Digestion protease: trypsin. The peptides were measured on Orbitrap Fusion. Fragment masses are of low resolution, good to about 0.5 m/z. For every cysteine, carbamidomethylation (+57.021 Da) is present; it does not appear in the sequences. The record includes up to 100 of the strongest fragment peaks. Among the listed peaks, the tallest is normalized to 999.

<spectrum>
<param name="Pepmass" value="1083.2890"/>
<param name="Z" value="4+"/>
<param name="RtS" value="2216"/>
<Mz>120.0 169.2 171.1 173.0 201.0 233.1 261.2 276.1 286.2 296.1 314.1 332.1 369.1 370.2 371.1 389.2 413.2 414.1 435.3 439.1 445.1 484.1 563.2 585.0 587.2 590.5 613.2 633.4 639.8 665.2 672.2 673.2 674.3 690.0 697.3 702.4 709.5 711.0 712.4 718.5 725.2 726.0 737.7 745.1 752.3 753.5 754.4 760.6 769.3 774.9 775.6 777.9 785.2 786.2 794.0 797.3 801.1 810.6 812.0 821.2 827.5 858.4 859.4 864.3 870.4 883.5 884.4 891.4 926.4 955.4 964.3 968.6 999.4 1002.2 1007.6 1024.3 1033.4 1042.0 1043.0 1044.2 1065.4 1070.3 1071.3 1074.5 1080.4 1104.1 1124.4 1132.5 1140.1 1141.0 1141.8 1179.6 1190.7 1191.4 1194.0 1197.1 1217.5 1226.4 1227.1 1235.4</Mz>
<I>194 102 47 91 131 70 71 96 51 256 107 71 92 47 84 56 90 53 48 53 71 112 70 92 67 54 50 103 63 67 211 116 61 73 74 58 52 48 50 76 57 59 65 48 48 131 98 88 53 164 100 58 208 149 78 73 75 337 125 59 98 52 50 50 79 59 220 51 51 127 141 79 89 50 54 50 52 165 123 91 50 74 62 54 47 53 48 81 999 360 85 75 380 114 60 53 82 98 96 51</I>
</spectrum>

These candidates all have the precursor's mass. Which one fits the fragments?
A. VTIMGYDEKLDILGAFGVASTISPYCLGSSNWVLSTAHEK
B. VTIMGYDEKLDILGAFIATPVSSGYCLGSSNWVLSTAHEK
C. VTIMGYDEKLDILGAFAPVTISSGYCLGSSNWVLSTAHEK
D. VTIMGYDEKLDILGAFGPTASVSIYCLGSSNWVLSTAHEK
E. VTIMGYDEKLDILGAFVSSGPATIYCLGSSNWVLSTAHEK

B, VTIMGYDEKLDILGAFIATPVSSGYCLGSSNWVLSTAHEK. Matched b and y ions: 20 for A, 27 for B, 22 for C, 20 for D and 21 for E.

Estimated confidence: 99%
Marked peaks: 120.0 immonium F | 173.0 a2 | 201.0 b2 | 276.1 y2 | 286.2 a3 | 296.1 b3-H2O | 314.1 b3 | 413.2 y3 | 445.1 b4 | 484.1 y4 | 633.4 b11(2+) | 665.2 b6 | 672.2 y6 | 673.2 y6 13C | 760.6 y21(3+) | 774.9 b14(2+) | 785.2 y7 | 810.6 b15(2+) | 884.4 y8 | 891.4 b8-H2O | 926.4 y16(2+) | 1042.0 y19(2+) | 1132.5 b10-H2O | 1140.1 y21(2+) | 1190.7 y22(2+) | 1226.4 y23(2+)